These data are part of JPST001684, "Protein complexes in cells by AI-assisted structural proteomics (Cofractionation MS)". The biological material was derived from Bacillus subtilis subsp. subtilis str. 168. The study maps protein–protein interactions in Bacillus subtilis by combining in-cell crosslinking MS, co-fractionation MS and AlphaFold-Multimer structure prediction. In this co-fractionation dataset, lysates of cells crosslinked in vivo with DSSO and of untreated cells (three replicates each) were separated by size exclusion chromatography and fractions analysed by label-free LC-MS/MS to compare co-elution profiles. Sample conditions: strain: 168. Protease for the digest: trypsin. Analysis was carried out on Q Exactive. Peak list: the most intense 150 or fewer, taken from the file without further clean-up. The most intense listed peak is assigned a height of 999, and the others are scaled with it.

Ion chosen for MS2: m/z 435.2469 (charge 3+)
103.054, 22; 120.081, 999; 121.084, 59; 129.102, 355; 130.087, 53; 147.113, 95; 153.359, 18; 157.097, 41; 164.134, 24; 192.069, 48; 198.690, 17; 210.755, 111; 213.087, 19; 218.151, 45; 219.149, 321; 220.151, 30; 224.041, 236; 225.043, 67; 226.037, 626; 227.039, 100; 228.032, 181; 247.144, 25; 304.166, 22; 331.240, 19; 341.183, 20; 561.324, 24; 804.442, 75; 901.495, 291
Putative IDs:
1. FVGVPDKETIAK, probability 99%
PTMs: none | Precursor error: +0.4 ppm | Intensity explained: 63% | Source protein: Protein translocase subunit SecDF (secDF, O32047) | Location: 529-540 | Residues the ladder does not order: F1-V2, D6-K7, E8-T9
Peak labels: 120.08 is imm F | 121.08 is imm F isotope | 129.10 is y1-18 | 130.09 is y1-17 | 147.11 is y1 | 157.10 is internal VG | 213.09 is internal PD | 218.15 is y2 | 219.15 is a2 | 220.15 is a2 isotope | 247.14 is b2 | 304.17 is b3 | 331.24 is y3 | 341.18 is internal PDK | 561.32 is y5 | 804.44 is y7 | 901.50 is y8